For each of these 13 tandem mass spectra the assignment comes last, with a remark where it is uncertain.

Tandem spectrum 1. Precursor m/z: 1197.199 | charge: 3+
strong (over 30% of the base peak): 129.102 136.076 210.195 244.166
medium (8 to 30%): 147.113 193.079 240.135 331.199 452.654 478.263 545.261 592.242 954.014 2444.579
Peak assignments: y1-H2O (129.102) | y2 (244.166) | Y immonium (136.076) | y4 (478.263) | b2-H2O (240.135) | y3 (331.199) | y1 (147.113) | b5 (545.261)
Possible sequences:
* EKGETFDQYEGSTYATGEYFDKYVSTDFSPK 0.60

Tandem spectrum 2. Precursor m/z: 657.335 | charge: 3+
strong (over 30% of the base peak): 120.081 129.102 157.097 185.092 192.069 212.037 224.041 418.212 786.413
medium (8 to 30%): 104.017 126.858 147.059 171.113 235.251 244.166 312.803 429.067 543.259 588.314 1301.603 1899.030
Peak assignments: y7 (786.413) | y1-H2O (129.102) | a2 (157.097) | b2 (185.092) | y3 (418.212) | int(PTGLC[+71.0371]) (543.259) | y5 (588.314) | y2 (244.166)
Possible sequences:
* SPIDQKPMC[+71.0371]LPTGLC[+71.0371]PK 0.90

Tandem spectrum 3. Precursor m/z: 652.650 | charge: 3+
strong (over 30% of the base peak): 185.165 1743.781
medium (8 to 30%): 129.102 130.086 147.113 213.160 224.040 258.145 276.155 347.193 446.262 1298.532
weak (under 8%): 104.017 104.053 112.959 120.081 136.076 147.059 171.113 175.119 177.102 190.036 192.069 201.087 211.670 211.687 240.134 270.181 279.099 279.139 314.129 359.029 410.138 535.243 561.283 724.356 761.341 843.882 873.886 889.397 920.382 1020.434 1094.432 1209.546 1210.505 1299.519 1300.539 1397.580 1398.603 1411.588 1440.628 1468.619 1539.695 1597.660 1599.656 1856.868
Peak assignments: a2 (185.165) | y14 (1743.781) | y1 (147.113) | y3 (347.193) | b2 (213.160) | y2-H2O (258.145) | y4 (446.262) | y1-H2O (129.102) | y2 (276.155) | y1-NH3 (130.086) | F immonium (120.081) | int(GFC[+71.0371]R) (535.243) | Y immonium (136.076) | b3 (270.181) | y5 (561.283) | y15 (1856.868) | int(IG) (171.113) | int(MYD) (410.138) | y12 (1539.695) | y6 (724.356) | y10 (1209.546) | y12-H2O^2 (761.341) | int(YD) (279.099) | int(AE) (201.087) | M immonium (104.053) | y13^2 (843.882)
Possible sequences:
* VIGFC[+71.0371]RPEQMYDVAEK 0.90

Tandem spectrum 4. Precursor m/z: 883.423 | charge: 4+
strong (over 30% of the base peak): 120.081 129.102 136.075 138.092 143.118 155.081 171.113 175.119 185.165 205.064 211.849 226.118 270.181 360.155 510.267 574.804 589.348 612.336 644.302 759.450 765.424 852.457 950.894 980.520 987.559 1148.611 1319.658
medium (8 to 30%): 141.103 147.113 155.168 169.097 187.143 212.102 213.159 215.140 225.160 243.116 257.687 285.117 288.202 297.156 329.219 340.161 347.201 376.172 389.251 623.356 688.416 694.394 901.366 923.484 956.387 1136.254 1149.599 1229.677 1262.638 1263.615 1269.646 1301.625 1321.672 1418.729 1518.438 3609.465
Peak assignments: y10 (980.520) | F immonium (120.081) | Y immonium (136.075) | y12 (1148.611) | y15 (1319.658) | y8 (852.457) | y7 (765.424) | b18^2 (950.894) | y4 (510.267) | y1 (175.119) | int(VL-CO) (185.165) | y12^2 (574.804) | int(GP) (155.081) | int(PFD) (360.155) | b2 (205.064) | int(GPA) (226.118) | y5 (623.356) | y14 (1262.638) | int(VL) (213.159) | y9 (923.484) | y6 (694.394) | y3 (347.201) | b17^2 (901.366) | y16 (1418.729) | int(PA) (169.097) | int(PAGA) (297.156) | int(PA-CO) (141.103) | b4-CH4SO (285.117) | int(GGP) (212.102)
Possible sequences:
* M[Oxidation]GSGTDASEFADKEPFDVLVVGGGPAGASAAIYTAR 0.90
Matched intensity: 53%; Bond coverage: 16 of 35; Order taken from the database: M1-G2, S3-D17, L19-V20, P25-A26, T34-A35

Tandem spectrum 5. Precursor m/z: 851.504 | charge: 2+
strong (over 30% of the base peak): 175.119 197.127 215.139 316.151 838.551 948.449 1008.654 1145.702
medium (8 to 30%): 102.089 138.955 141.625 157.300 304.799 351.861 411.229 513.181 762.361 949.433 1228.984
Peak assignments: y9 (1008.654) | y10 (1145.702) | y7 (838.551) | y1 (175.119) | b3 (316.151) | b4-H2O (411.229)
Possible sequences:
* ESVLQHGILQPLIVR 0.90
Matched intensity: 47%; Bond coverage: 5 of 14; Order taken from the database: E1-V3, L4-Q5, G7-I8, L9-V14

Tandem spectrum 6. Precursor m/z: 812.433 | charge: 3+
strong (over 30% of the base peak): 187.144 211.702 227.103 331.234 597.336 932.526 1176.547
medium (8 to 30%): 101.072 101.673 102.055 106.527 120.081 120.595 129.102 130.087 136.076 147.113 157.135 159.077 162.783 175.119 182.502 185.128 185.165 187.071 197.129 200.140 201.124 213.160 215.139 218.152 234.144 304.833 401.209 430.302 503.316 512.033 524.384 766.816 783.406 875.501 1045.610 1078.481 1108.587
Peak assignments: y9 (932.526) | y3 (331.234) | b11 (1176.547) | y1 (147.113) | y4 (430.302) | y1-H2O (129.102) | y2-NH3 (201.124) | y10 (1045.610) | b2 (187.071) | E immonium (102.055) | y2-H2O (200.140) | y2 (218.152) | y8 (875.501) | a2 (159.077) | y1-NH3 (130.087) | Q immonium (101.072)
Possible sequences:
* GEGPEDLHELVLTLGSQMVVLAK 0.90
Matched intensity: 42%; Bond coverage: 9 of 22; Order taken from the database: G1-E2, G3-V11, L12-T13, S16-V19

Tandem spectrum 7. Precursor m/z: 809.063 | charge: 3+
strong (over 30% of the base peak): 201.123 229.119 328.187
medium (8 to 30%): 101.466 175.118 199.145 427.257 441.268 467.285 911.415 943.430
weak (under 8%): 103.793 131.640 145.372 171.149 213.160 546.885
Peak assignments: b2 (229.119) | b3 (328.187) | a2 (201.123) | y16^2 (943.430) | b4 (427.257) | int(VV) (199.145) | y1 (175.118) | int(VV-CO) (171.149) | int(VI) (213.160)
Possible sequences:
* VEVVIPEEYM[Oxidation]GDIMGDITSRR 0.45
* VEVVIPEEYMGDIM[Oxidation]GDITSRR 0.45
Positional isomers that this scan does not fully resolve.

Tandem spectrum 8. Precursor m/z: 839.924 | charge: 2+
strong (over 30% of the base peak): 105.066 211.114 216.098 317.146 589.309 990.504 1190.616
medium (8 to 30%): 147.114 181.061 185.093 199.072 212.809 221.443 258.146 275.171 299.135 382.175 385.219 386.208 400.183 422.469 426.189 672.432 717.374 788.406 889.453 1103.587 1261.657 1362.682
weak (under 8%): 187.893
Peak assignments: b2 (216.098) | y8 (990.504) | y10 (1190.616) | b3 (317.146) | y4 (589.309) | b3-H2O (299.135) | y6 (788.406) | y9 (1103.587) | y11 (1261.657) | y2-NH3 (258.146) | y3-H2O (385.219) | y7 (889.453) | y1 (147.114) | b4-H2O (400.183) | b2-NH3 (199.072) | y2 (275.171) | y3-NH3 (386.208) | y5 (717.374)
Possible sequences:
* SQTTASITTAQWQQK 0.99
Matched intensity: 69%; Bond coverage: 12 of 14; Order taken from the database: S1-Q2, W12-Q13

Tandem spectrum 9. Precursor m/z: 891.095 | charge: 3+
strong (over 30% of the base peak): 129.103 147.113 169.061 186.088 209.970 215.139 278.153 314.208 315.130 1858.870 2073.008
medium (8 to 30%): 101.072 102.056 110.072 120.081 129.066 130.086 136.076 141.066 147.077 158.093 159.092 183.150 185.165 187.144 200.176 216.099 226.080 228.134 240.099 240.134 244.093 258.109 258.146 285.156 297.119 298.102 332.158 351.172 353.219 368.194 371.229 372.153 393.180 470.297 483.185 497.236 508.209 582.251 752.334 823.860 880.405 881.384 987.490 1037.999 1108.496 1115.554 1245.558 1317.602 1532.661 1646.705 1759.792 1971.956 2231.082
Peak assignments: b2 (186.088) | y2 (278.153) | y18 (2073.008) | b3 (315.130) | y16 (1858.870) | y1-H2O (129.103) | b2-NH3 (169.061) | y1 (147.113) | int(TL) (215.139) | int(VTL) (314.208) | b3-NH3 (298.102) | int(EQ-H2O) (240.099) | y15^2 (880.405) | y14 (1646.705) | y7 (881.384) | b3-H2O (297.119) | y6 (752.334) | int(EQ) (258.109) | int(TL-CO) (187.144) | y3 (393.180) | y4 (508.209) | int(GVT) (258.146) | y9 (1108.496) | y15 (1759.792) | y17 (1971.956) | int(NE) (244.093) | y14^2 (823.860) | y1-NH3 (130.086) | int(GVTL) (371.229) | b6-NH3 (582.251) | int(GVT-H2O) (240.134) | y10 (1245.558) | H immonium (110.072) | b5-NH3 (483.185) | y13 (1532.661) | E immonium (102.056) | a2 (158.093) | int(NE-H2O) (226.080) | int(IN) (228.134) | Q immonium (101.072) | int(QGV) (285.156) | int(NEQ) (372.153) | int(NT) (216.099)
Possible sequences:
* ANEQGVTLVINTDAHNIEMLDDMK 0.99
Matched intensity: 78%; Bond coverage: 16 of 23; Order taken from the database: A1-N2, Q4-V6, T12-A14, N16-I17, M19-L20

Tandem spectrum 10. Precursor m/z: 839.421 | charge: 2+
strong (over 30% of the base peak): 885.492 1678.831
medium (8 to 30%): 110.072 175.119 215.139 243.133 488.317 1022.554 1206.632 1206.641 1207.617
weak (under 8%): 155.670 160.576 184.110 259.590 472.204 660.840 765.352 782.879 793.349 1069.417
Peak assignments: y7 (885.492) | H immonium (110.072) | b2 (243.133) | a2 (215.139) | y10 (1206.641) | y4 (488.317) | y8 (1022.554) | y1 (175.119) | b4 (472.204) | b7 (793.349) | y11^2 (660.840) | a7 (765.352) | y13^2 (782.879)
Possible sequences:
* IEDNPSHPNWIVTR 0.99
Matched intensity: 71%; Bond coverage: 8 of 13; Order taken from the database: P5-S6, P8-W10, I11-T13

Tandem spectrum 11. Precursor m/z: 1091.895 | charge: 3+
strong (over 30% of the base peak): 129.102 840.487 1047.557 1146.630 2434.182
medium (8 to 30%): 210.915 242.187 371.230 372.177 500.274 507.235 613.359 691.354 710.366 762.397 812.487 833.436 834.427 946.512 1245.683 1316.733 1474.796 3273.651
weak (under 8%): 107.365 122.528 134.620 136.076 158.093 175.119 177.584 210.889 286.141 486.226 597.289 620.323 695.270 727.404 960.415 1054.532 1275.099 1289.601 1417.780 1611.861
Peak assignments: y23 (2434.182) | y10 (1047.557) | y11 (1146.630) | b7 (840.487) | y8 (833.436) | y7 (762.397) | y12 (1245.683) | y15 (1474.796) | y9 (946.512) | b3 (371.230) | b2 (242.187) | y4 (507.235) | b12^2 (710.366) | b4 (500.274) | b5 (613.359) | int(EEL) (372.177) | y6 (691.354) | y13 (1316.733) | a7 (812.487) | y5 (620.323) | y1 (175.119) | y16 (1611.861) | y14 (1417.780) | b6 (727.404) | y1-NH3 (158.093)
Possible sequences:
* LKEELNIPVMHDDQHGTAVVTLAAAISAC[+71.0371]R 0.90

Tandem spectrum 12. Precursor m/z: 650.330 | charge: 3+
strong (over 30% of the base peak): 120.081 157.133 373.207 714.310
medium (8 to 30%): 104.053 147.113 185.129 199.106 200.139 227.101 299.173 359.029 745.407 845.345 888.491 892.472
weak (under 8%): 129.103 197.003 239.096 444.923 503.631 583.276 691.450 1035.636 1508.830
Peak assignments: F immonium (120.081) | y3 (373.207) | b6 (714.310) | b7 (845.345) | M immonium (104.053) | y7 (745.407) | y8 (892.472) | y1 (147.113) | int(PE) (227.101) | int(PE-CO) (199.106) | y1-H2O (129.103)
Possible sequences:
* MPEDLQMLVFSATIPEK 0.90
Matched intensity: 63%; Bond coverage: 6 of 16; Order taken from the database: M1-Q6, L8-V9, S11-I14, P15-E16

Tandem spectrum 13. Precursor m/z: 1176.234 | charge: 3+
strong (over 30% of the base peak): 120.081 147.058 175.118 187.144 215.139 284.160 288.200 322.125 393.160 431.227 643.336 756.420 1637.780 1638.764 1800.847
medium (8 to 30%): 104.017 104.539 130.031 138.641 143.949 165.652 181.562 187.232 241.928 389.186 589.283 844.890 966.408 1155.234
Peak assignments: y5 (643.336) | a2 (187.144) | y1 (175.118) | y14 (1637.780) | y2 (288.200) | y6 (756.420) | y15 (1800.847) | int(C[+71.0371]FA) (393.160) | F immonium (120.081) | b2 (215.139) | b5-H2O (589.283) | b3 (389.186)
Possible sequences:
* TIC[+71.0371]FAESLGGVESFITYPATQTHMDIPEEIR 0.90

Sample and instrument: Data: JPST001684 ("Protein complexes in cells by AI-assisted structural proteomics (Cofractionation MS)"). Source organism: Bacillus subtilis subsp. subtilis str. 168. Proteins were proteolysed with trypsin. Instrument | Q Exactive.